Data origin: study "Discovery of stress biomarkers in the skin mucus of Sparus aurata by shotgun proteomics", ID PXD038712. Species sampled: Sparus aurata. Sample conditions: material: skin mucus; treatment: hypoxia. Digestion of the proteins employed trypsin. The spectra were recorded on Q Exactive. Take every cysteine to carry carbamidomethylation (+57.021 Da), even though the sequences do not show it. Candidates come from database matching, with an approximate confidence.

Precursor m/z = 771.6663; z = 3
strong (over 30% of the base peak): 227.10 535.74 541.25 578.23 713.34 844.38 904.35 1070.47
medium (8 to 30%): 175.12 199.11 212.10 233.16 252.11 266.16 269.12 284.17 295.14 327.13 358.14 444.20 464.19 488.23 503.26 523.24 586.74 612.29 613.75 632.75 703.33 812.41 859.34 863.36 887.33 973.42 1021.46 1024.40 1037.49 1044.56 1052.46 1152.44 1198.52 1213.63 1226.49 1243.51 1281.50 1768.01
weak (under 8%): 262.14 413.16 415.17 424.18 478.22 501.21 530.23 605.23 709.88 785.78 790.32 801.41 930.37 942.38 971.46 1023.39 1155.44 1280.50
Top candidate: YYHNPDNPNGAPEMTAPCHK
Probability: 99%
PTMs: only the fixed ones; Elemental formula: C99H141N29O32S2; Calculated mass: 2311.9739 Da; Mass error: +1.4 ppm; Share of listed intensity explained: 70%; Cleavages seen: 16 of 19; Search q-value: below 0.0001; Organism: Sparus aurata; Measured neutral mass: 2311.977 Da; Order not shown by the fragments: P5-D6, H19-K20
Annotated peaks: PE-CO internal = 199.11 | NP internal = 212.10 | PE internal = 227.10 | HN internal = 252.11 | y2-H2O = 266.16 | PNG internal = 269.12 | y2 = 284.17 | b2 = 327.13 | PEM internal = 358.14 | PDNP internal = 424.18 | y3 = 444.20 | b3 = 464.19 | b8^2+ = 501.21 | y4-H2O = 523.24 | PEMTA internal = 530.23 | y9^2+ = 535.74 | y4 = 541.25 | b4 = 578.23 | b10^2+ = 586.74 | y5 = 612.29 | b11-NH3^2+ = 613.75 | y6 = 713.34 | b6 = 790.32 | y7 = 844.38 | b7-NH3 = 887.33 | b7 = 904.35 | y8 = 973.42 | y9-H2O = 1052.46 | y9 = 1070.47 | b10-NH3 = 1155.44 | y11 = 1198.52 | b11-NH3 = 1226.49 | b11 = 1243.51
Probable co-eluting peptide: LFQECCPQSTDR, charge 2, m/z 770.83; its peaks: y1 = 175.12 | y4 = 478.22 | y6 = 703.33 | y7 = 863.36 | y8 = 1023.39 | y9 = 1152.44 | y10 = 1280.50